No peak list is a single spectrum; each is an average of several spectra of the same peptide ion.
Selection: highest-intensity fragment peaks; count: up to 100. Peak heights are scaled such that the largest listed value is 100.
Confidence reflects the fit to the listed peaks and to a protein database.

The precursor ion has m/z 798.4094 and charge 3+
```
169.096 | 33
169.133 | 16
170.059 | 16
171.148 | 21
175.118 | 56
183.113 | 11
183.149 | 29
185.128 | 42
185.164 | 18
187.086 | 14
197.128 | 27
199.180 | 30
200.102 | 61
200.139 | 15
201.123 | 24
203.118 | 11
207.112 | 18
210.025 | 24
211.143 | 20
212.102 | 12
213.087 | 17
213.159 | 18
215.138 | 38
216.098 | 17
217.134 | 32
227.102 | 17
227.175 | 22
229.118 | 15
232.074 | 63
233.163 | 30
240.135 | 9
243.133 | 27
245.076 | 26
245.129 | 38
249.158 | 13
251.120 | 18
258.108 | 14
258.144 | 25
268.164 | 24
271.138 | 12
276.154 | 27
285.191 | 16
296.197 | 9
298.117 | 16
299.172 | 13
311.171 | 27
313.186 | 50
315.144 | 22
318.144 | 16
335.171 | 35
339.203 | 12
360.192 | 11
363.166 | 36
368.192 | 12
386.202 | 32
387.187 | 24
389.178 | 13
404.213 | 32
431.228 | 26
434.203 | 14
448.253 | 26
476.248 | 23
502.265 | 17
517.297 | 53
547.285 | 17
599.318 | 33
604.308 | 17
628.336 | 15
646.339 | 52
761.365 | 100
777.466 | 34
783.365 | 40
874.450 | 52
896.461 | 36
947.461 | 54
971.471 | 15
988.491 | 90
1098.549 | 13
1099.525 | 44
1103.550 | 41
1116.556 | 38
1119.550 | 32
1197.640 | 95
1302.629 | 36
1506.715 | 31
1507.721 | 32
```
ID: GAAYLAGLAVGFWQNLDELQEK
Conf.: very strong
Mods: none
Theoretical neutral mass: 2392.2063 Da
Intensity explained: 39%
Cleavages seen: 15 of 21
From protein: Glycerol kinase (glpK, P0A6F3)
Organism: Escherichia coli
Order not shown by the fragments: G1-A3, L8-V10, G11-F12, E21-K22
Explained peaks: 200.102 b3, 258.144 y2-H2O, 276.154 y2, 313.186 internal-AGLA, 335.171 a4, 363.166 b4, 386.202 y3-H2O, 387.187 y3-NH3, 404.213 y3, 448.253 a5, 476.248 b5, 517.297 y4, 547.285 b6, 604.308 b7, 646.339 y5, 761.365 y6, 874.450 y7, 971.471 y8-NH3, 988.491 y8, 1098.549 y9-H2O, 1099.525 y9-NH3, 1116.556 y9, 1302.629 y10, 1506.715 y12, 1507.721 y12 iso1

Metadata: Origin (species): Escherichia coli. Ions fragmented via HCD.